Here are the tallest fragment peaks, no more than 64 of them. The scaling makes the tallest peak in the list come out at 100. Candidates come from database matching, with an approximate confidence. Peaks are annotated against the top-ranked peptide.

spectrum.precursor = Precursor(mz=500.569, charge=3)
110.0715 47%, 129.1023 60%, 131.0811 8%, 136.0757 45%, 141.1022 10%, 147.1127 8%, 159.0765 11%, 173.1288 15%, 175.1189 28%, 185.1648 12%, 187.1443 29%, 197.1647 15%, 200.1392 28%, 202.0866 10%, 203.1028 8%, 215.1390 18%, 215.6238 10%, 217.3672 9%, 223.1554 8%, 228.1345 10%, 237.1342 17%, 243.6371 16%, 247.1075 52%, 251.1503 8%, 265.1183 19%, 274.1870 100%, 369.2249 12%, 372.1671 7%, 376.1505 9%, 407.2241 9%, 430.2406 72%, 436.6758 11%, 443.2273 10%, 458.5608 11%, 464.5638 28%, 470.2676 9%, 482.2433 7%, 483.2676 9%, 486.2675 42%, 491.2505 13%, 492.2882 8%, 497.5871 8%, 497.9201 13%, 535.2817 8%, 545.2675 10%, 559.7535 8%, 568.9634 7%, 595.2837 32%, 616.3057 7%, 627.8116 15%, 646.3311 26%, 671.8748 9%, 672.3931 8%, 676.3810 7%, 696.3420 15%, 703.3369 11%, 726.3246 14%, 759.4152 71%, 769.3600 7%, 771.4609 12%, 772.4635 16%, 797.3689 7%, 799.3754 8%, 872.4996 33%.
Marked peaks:
110.0715 → imm H
175.1189 → y(1)
215.6238 → y(4)^2
223.1554 → a(2)
251.1503 → b(2)
430.2406 → y(4)
545.2675 → y(5)
595.2837 → b(5)
616.3057 → y(6)
703.3369 → y(7)
726.3246 → b(6)
797.3689 → b(7)
Proposed peptide: HIQTDMASADPSAR
Est. probability: 99%
Molecular formula: C60H98N20O23S
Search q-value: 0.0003
Organism: Phaffia rhodozyma
Order taken from the database: H1-I2, Q3-D5, P11-A13
Apparently also in the isolation window: KILYNPPR, 2+, precursor 500.80. Ions: y(3) 369.2249, y(4) 483.2676, y(5) 646.3311, y(6) 759.4152, y(7) 872.4996

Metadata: Taxon: Phaffia rhodozyma. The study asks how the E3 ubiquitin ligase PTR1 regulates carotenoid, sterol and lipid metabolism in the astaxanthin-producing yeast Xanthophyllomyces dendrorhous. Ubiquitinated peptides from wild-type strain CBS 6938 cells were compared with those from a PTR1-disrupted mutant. Conditions of this sample: strain: CBS 6938; genotype: wild type; material: cells; time: 12 h culture; extract: K-ε-GG ubiquitin remnant peptide enrichment. Enzyme used for proteolysis: trypsin. Instrument: Q Exactive HF-X, HCD.